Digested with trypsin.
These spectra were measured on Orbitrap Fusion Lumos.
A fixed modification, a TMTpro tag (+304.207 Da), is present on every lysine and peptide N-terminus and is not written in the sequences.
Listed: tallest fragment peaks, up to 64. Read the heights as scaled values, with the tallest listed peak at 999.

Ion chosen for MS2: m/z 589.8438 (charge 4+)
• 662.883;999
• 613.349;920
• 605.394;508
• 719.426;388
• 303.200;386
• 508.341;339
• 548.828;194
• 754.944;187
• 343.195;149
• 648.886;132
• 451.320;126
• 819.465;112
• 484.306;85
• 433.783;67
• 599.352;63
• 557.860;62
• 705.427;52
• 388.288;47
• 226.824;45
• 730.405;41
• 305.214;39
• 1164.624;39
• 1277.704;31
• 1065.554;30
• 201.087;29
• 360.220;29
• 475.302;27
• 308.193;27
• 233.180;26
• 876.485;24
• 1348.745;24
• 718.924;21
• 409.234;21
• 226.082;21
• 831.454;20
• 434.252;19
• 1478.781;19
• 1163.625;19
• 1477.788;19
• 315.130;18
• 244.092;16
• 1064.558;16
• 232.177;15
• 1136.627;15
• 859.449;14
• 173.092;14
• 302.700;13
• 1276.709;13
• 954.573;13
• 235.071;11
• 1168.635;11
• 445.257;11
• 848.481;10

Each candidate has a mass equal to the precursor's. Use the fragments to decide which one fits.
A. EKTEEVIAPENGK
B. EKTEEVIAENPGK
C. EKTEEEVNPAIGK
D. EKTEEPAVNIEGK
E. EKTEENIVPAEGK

EKTEEVIAENPGK, choice B. Looking at matched b and y ions, we get 11 for A, 15 for B, 7 for C, 7 for D and 7 for E.

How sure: 0.99
Assigned peaks: 173.092 -> int. AE-CO | 201.087 -> int. AE | 226.082 -> int. EN-H2O | 244.092 -> int. EN | 303.200 -> y3++ | 305.214 -> tag ion | 315.130 -> int. AEN | 360.220 -> y4++ | 433.783 -> b2++ | 434.252 -> b1 | 451.320 -> y1 | 475.302 -> b3-H2O++ | 484.306 -> b3++ | 508.341 -> y2 | 548.828 -> b4++ | 605.394 -> y3 | 613.349 -> b5++ | 662.883 -> b6++ | 754.944 -> b8++ | 819.465 -> b9++ | 831.454 -> y5-NH3 | 848.481 -> y5 | 876.485 -> b10++